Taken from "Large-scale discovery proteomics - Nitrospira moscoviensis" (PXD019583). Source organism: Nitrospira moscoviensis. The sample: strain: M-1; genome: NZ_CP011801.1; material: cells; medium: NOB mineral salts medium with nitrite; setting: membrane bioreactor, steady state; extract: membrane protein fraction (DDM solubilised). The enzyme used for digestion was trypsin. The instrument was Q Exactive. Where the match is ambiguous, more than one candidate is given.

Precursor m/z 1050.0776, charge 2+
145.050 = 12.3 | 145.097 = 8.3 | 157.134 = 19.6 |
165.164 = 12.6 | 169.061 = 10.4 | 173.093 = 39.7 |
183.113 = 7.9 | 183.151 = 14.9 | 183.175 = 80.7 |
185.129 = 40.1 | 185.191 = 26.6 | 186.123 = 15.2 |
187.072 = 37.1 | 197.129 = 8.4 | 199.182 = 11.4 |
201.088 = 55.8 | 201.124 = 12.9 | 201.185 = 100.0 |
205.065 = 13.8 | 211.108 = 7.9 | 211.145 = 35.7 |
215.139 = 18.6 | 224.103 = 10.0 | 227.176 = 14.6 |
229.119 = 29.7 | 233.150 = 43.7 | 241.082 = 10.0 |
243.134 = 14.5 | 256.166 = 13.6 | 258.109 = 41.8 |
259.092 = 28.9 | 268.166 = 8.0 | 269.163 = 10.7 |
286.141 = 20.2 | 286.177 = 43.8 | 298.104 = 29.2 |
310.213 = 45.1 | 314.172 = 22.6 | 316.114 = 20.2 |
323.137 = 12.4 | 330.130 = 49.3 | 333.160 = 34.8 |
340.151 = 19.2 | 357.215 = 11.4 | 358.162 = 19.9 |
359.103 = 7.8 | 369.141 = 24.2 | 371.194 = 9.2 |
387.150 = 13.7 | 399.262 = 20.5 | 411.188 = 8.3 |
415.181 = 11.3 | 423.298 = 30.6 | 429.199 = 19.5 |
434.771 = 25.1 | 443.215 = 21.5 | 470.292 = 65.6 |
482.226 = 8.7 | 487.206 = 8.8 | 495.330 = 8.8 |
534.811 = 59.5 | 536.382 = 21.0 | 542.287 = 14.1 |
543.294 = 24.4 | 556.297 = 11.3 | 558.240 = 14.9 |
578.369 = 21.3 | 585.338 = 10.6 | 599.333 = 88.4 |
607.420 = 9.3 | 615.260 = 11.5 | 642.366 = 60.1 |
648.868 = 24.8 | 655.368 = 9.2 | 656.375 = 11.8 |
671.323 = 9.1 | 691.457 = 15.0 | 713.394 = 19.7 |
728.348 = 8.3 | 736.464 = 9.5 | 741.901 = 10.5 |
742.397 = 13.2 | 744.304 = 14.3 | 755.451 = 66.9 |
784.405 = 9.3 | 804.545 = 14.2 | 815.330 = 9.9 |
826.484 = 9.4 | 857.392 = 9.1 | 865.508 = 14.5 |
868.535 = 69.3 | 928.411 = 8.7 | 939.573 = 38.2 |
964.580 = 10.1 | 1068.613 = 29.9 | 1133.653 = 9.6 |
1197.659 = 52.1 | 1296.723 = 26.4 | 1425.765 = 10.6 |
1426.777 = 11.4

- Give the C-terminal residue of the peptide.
  Leucine or isoleucine [L/I].

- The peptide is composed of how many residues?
  The peptide is 20 residues long.

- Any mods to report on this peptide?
  Yes. Present: oxidation on M1.

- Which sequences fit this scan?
  M[+15.9949]GKPLVIIAEEVEGEALATL (very strong, 99%)

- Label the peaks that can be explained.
  b11^2+ (599.33), b8 (868.54), b7 (755.45), b6 (642.37), b10^2+ (534.81), b11 (1197.66), int AEE (330.13), int PLV (310.21), y3-H2O (286.18), y2 (233.15), int GEA (258.11), b9 (939.57), b3 (333.16), int PLVI (423.30), b10 (1068.61), int EGE-H2O (298.10), b12 (1296.72), b12^2+ (648.87), b5 (543.29), int IAE (314.17), int IAEE (443.22), b6-CH4SO (578.37), int PLVII (536.38), y4-H2O (399.26), int EGE (316.11), int VEG (286.14), int EEV (358.16), b13^2+ (713.39), int AEEV (429.20), int EEV-H2O (340.15), y2-H2O (215.14), b2 (205.07), int EGEA (387.15), int ALA (256.17), b14^2+ isotope (742.40), int ALAT (357.22), b13 isotope (1426.78), int EVEG (415.18), b3-CH4SO (269.16), b13 (1425.77), b14^2+ (741.90), b11-CH4SO (1133.65), int PLVIIA (607.42), int GEAL (371.19), int EEVE (487.21)

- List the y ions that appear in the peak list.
  y2.

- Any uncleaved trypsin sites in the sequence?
  None.

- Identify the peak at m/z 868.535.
  Assignment for m/z 868.535: b8, i.e. the first 8 residues (MGKPLVII), charge 1+.